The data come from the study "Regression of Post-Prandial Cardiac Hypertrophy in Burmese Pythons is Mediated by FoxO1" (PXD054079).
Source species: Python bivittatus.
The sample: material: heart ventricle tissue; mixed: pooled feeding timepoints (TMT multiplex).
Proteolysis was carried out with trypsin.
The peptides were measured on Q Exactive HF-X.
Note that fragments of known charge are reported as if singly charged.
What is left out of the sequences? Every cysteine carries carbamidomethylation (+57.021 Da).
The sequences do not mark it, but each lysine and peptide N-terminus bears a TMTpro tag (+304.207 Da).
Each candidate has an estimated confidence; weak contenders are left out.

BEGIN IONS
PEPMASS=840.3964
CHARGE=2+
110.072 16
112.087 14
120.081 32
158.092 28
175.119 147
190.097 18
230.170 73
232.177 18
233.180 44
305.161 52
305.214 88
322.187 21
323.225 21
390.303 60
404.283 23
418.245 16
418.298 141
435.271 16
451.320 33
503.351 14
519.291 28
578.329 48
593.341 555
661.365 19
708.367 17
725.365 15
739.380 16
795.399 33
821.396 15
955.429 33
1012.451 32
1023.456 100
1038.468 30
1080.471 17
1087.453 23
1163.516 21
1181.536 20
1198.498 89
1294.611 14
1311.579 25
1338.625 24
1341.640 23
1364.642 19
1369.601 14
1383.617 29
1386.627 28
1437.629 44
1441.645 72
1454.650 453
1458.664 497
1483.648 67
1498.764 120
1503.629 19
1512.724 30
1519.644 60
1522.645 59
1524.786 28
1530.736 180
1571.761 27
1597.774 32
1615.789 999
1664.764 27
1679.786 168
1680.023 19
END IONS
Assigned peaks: y5 = 593.341 | p = 1679.786 | y1 = 175.119 | b1 = 418.298 | b6-CH4SO = 1023.456 | y10-CH4SO = 1198.498 | tag ion = 305.214 | a1 = 390.303 | y2-NH3 = 305.161 | b2 = 578.329 | y7 = 795.399 | y8 = 955.429 | Imm-F = 120.081 | y9-CH4SO = 1038.468 | y1-NH3 = 158.092 | y4-NH3 = 519.291 | b6 = 1087.453 | y2 = 322.187 | b3-CH4SO = 661.365 | y6 = 708.367 | b7-CH4SO = 1080.471 | y3-NH3 = 418.245 | y3 = 435.271 | b3 = 725.365 | b4-CH4SO = 821.396 | b9-CH4SO = 1294.611 | Imm-R-NH3 = 112.087
Best hit: LCM(ox)CSDGTLFR [near certain, 99%]
Modified residues: oxidation on M3
Theoretical neutral mass: 1678.7802 Da
Bond coverage: 9 of 10
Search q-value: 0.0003
Protein match: Beta-sarcoglycan (SGCB, A0A9F3W0X4)
Location: 266-276